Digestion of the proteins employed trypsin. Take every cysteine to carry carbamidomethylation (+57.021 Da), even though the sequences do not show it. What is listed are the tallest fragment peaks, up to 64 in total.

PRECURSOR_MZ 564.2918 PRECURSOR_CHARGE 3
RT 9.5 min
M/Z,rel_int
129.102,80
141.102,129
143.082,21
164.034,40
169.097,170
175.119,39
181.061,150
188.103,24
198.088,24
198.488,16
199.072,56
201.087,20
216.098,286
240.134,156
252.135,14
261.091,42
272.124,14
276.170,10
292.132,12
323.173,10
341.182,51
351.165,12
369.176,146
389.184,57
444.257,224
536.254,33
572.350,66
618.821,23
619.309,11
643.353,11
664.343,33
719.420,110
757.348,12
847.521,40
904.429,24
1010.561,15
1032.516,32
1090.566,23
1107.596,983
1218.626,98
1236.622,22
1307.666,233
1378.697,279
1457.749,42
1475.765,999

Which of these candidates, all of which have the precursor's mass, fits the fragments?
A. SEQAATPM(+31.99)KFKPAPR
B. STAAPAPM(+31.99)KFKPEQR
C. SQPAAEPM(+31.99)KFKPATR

Option C: SQPAAEPM(+31.99)KFKPATR. The counts of b and y ions that match are 1 for A, 1 for B and 14 for C.

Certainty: 90%
Annotated peaks: 141.102 int(PA-CO); 143.082 int(AA); 169.097 int(PA); 175.119 y1; 188.103 a2; 198.088 b2-H2O; 199.072 b2-NH3; 201.087 int(AE); 216.098 b2; 240.134 int(PAA); 261.091 int(PM(+31.99)); 272.124 int(AAE); 276.170 y2; 292.132 int(M(+31.99)K); 369.176 int(PAAE); 389.184 int(PM(+31.99)K); 444.257 y4; 536.254 int(PM(+31.99)KF); 572.350 y5; 618.821 y10++; 719.420 y6; 847.521 y7; 1010.561 y8; 1090.566 y9-NH3; 1107.596 y9; 1218.626 y10-H2O; 1236.622 y10; 1307.666 y11; 1378.697 y12; 1457.749 y13-H2O; 1475.765 y13